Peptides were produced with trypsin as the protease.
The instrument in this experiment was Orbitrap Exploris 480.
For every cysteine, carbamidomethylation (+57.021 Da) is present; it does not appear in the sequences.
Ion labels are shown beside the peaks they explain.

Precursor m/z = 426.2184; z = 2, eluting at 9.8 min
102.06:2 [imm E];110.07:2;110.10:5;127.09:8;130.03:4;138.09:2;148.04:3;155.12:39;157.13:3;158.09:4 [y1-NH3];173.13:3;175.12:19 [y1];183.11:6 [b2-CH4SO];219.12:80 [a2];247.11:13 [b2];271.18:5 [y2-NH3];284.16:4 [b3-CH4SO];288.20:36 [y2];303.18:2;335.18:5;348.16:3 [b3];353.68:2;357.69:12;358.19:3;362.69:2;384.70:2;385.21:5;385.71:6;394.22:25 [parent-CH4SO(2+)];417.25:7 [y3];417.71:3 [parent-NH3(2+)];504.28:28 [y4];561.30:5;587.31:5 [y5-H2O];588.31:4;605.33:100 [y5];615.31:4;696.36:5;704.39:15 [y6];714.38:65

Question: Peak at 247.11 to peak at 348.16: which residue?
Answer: Delta = 101.05; match: threonine (T) (residue mass 101.05).

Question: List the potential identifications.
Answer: M[+15.9949]VTSELR - near certain, 99%